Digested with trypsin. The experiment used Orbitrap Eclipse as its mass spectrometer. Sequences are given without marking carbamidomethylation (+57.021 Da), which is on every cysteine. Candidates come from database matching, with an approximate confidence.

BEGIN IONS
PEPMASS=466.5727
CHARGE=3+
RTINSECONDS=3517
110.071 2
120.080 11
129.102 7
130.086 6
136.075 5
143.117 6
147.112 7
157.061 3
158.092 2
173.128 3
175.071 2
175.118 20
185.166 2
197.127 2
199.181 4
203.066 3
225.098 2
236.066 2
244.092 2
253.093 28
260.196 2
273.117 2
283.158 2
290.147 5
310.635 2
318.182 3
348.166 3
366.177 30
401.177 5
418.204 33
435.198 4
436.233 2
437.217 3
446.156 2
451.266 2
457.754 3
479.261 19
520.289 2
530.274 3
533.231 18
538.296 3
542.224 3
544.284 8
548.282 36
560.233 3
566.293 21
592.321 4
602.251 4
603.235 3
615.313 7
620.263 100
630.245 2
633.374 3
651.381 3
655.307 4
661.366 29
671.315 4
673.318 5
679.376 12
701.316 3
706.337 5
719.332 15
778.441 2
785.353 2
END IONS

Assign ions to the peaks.
175.118 y1 +R; 290.147 y2 +D; 418.204 y3 +Q; 533.231 y4 +D; 620.263 y5 +S; 310.635 y5 2+; 719.332 y6 +V; 253.093 b2 +DH; 366.177 b3 +L; 479.261 b4 +L; 566.293 b5 +S; 679.376 b6 +L; 778.441 b7 +V; 158.092 y1-NH3; 273.117 y2-NH3; 401.177 y3-NH3; 602.251 y5-H2O; 603.235 y5-NH3; 701.316 y6-H2O; 348.166 b3-H2O; 548.282 b5-H2O; 661.366 b6-H2O; 225.098 a2; 451.266 a4; 538.296 a5; 651.381 a6; 175.071 int. SD-CO; 203.066 int. SD; 244.092 int. DQ; 110.071 immonium H

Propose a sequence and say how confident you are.
DHLLSLVSDQDR (99%)

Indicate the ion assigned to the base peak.
The ion observed at m/z 620.263 is y5. It represents the last 5 residues (SDQDR), charge 1+.

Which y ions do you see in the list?
y1, y2, y3, y4, y5 and y6.